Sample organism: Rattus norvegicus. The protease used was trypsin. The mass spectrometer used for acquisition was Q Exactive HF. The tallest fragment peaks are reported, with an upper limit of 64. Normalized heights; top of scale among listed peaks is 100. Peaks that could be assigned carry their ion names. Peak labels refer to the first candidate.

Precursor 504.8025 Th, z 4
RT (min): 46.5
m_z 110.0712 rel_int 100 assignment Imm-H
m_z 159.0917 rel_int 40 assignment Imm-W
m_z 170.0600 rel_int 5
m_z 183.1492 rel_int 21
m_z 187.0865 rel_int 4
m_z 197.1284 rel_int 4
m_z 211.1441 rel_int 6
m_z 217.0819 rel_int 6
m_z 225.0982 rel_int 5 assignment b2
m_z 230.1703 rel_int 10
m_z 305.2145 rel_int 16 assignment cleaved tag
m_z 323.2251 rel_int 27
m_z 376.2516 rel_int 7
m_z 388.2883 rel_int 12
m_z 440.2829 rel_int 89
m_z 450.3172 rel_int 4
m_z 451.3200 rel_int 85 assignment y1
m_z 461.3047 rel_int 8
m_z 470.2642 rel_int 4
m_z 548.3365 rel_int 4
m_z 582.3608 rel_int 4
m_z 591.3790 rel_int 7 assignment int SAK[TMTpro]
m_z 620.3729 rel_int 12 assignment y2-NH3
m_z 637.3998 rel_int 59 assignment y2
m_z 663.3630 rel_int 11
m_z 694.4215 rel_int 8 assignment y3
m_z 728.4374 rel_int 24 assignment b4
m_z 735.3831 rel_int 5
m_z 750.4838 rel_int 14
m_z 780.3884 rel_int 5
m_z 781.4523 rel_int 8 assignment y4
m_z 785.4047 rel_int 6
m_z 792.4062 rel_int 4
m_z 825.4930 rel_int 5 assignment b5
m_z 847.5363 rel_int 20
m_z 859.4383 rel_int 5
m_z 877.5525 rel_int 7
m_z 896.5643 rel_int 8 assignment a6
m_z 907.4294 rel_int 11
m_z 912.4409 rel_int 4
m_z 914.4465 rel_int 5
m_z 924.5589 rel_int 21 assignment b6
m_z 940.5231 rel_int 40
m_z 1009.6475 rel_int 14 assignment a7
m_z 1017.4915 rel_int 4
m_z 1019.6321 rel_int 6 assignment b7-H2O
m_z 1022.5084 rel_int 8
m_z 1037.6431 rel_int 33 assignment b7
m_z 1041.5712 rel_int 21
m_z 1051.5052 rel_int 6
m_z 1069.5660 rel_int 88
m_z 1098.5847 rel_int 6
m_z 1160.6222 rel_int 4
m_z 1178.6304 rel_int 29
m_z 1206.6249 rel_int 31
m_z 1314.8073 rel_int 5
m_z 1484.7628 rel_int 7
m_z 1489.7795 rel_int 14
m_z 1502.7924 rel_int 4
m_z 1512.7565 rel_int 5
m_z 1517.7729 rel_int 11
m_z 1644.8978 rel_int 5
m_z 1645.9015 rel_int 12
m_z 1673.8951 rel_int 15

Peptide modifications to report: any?
Yes. What should be reported: a TMTpro tag on K4 and a TMTpro tag on K13.

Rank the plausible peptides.
  HSAK[TMTpro]PVLPTSGWK[TMTpro] [almost certain, 99%]

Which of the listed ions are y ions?
y1, y2, y3 and y4.

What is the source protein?
Myotubularin-related protein 12 (Mtmr12, Q5FVM6), residues 715 to 727.

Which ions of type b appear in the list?
b2, b4, b5, b6 and b7.

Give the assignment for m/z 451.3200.
What appears at m/z 451.3200 is y1, namely the last residue (K), charge 1+.